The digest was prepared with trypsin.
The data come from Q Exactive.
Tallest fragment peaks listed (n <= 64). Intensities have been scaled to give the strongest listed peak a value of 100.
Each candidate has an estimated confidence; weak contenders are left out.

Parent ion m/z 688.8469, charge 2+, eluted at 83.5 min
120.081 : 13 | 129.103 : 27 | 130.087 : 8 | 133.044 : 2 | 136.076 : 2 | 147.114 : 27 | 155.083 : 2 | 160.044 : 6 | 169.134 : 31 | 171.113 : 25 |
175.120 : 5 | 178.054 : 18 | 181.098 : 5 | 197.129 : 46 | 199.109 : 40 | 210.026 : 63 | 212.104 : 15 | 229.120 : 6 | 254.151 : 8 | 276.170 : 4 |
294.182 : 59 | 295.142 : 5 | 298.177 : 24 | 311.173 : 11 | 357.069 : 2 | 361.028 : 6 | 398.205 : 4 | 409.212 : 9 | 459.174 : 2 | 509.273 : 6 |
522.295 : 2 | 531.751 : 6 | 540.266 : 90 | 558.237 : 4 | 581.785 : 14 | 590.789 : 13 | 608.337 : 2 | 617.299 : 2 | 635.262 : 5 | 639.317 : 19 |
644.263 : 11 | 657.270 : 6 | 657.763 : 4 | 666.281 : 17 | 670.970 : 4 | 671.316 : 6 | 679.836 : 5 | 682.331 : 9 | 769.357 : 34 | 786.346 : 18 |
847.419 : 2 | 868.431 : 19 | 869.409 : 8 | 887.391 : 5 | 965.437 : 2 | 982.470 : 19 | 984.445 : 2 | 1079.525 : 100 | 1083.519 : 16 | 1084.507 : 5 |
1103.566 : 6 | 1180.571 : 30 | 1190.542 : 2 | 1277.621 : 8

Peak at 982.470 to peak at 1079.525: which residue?
It works out to 97.055, which fits proline (P) (residue mass 97.053).

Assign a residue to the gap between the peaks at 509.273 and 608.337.
The match is valine (V): gap 99.064, residue mass 99.068.

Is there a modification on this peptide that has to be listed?
Yes, it has carbamidomethylation on C8.

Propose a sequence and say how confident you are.
VPTPNVSC(cam)IDFK (confident)

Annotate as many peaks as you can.
y1 (147.11) | y2 (294.18) | y3 (409.21) | y4 (522.30) | y5 (682.33) | y6 (769.36) | y7 (868.43) | y8 (982.47) | y9 (1079.53) | y9++ (540.27) | y10 (1180.57) | y10++ (590.79) | y11 (1277.62) | y11++ (639.32) | b2 (197.13) | b3 (298.18) | b5 (509.27) | b6 (608.34) | b10 (1083.52) | y1-H2O (129.10) | y1-NH3 (130.09) | y2-H2O (276.17) | y8-NH3 (965.44) | y9-NH3++ (531.75) | y10-H2O++ (581.79) | a2 (169.13) | int PT-CO (171.11) | int PT-H2O (181.10) | int PT (199.11) | int PN (212.10) | int ID (229.12) | int PNV (311.17) | int PNVS (398.21) | int PNVSC(cam) (558.24) | imm(F) (120.08) | imm(C(cam)) (133.04)

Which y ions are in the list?
y1, y2, y3, y4, y5, y6, y7, y8, y9, y10 and y11.

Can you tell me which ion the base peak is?
m/z 1079.525 is y9: the last 9 residues (PNVSCIDFK), charge 1+.

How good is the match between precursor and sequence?
Computed m/z 688.8476, giving -1.0 ppm error.

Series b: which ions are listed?
b2, b3, b5, b6 and b10.